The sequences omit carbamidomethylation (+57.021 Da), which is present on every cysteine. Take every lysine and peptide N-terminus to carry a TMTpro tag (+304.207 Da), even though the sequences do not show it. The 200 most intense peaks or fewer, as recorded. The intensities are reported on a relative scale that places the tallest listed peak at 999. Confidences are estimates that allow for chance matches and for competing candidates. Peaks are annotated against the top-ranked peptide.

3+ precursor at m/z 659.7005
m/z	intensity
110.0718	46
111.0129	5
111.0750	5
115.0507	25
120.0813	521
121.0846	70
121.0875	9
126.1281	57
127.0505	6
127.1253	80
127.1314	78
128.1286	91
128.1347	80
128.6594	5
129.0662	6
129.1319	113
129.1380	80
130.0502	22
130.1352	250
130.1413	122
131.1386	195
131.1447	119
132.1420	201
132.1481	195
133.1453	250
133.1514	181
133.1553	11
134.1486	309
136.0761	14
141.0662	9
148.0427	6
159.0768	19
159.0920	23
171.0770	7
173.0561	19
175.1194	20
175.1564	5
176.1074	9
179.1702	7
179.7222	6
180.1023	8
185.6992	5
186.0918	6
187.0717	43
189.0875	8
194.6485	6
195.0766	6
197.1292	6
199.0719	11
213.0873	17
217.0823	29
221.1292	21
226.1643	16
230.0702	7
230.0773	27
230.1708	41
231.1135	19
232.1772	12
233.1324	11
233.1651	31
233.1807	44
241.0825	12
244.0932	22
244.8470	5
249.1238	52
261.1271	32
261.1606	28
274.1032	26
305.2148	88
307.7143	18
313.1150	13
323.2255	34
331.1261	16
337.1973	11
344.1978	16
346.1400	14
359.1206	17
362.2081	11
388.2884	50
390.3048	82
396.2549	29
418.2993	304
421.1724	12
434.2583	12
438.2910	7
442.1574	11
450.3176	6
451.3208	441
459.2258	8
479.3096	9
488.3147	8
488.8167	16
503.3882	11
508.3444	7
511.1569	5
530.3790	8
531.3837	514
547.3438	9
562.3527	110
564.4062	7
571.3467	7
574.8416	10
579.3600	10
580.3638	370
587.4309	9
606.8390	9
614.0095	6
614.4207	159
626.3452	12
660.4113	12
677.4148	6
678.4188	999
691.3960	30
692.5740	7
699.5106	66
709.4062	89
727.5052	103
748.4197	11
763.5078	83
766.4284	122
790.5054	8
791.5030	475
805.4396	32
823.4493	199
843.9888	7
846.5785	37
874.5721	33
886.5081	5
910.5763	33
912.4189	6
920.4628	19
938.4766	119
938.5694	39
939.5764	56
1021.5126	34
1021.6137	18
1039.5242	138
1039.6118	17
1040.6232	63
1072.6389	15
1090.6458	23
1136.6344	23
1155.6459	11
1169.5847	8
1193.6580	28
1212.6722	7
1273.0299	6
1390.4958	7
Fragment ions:
- y1 +K, 451.3208
- y1^2, 226.1643
- y2 +E, 580.3638
- y3 +E, 709.4062
- y4 +G, 766.4284
- y5 +G, 823.4493
- y6 +D, 938.4766
- y7 +T, 1039.5242
- b1 +I, 418.2993
- b2 +I, 531.3837
- b3 +M[Oxidation], 678.4188
- b4 +L, 791.5030
- b5 +F, 938.5694
- b6 +T, 1039.6118
- y2-H2O, 562.3527
- y3-H2O, 691.3960
- y4-H2O, 748.4197
- y5-H2O, 805.4396
- y6-H2O, 920.4628
- y7-H2O, 1021.5126
- b3-CH4SO, 614.4207
- b4-CH4SO, 727.5052
- b5-CH4SO, 874.5721
- b6-H2O, 1021.6137
- b7-CH4SO, 1090.6458
- b7-H2O, 1136.6344
- b8-H2O, 1193.6580
- a1, 390.3048
- a2, 503.3882
- a4, 763.5078
- a5, 910.5763
- internal-GG, 115.0507
- internal-GE-CO, 159.0768
- internal-DG, 173.0561
- internal-GE, 187.0717
- internal-TD-CO, 189.0875
- internal-TD-H2O, 199.0719
- internal-TD, 217.0823
- internal-FT-CO, 221.1292
- internal-DGG, 230.0773
- internal-FT-H2O, 231.1135
- internal-IM[Oxidation]-CO, 233.1324
- internal-LF-CO, 233.1651
- internal-GGE, 244.0932
- internal-FT, 249.1238
- internal-IM[Oxidation], 261.1271
- internal-LF, 261.1606
- internal-TDG, 274.1032
- internal-TDGG, 331.1261
- internal-LFT-H2O, 344.1978
- internal-DGGE, 359.1206
- internal-LFT, 362.2081
- internal-FTDG, 421.1724
- immonium F, 120.0813
- cleaved tag, 305.2148
- reporter, 126.1281
- reporter, 127.1253
- reporter, 127.1314
- reporter, 128.1286
- reporter, 128.1347
- reporter, 129.1319
- reporter, 129.1380
- reporter, 130.1352
- reporter, 130.1413
- reporter, 131.1386
- reporter, 131.1447
- reporter, 132.1420
- reporter, 132.1481
- reporter, 133.1453
- reporter, 133.1514
- reporter, 133.1553
- reporter, 134.1486
- immonium F M+1, 121.0846
Call: IIM[Oxidation]LFTDGGEEK (confidence 0.99)
Formula: C76[13C]14H147N15[15N]4O27S
Backbone bonds with an ion: 11 of 11
Taxon: Python bivittatus
Precursor neutral mass: 1976.080 Da

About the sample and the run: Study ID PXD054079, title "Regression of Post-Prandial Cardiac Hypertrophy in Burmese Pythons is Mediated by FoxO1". Source organism: Python bivittatus. The study asks how post-prandial cardiac hypertrophy in Burmese pythons regresses during fasting after a meal. Python ventricular tissue from several feeding timepoints (2 pythons per timepoint, 2 preparations per ventricle) was profiled by TMT-based proteomics alongside transcriptomics, and FoxO1 function was tested in cultured cardiomyocytes treated with post-fed python plasma. Conditions of this sample: material: heart ventricle tissue; mixed: pooled feeding timepoints (TMT multiplex). Proteolysis: trypsin. Acquisition instrument: Q Exactive HF-X. Peaks come from MaxQuant's processed lists, in which most multiply charged fragments are given as 1+.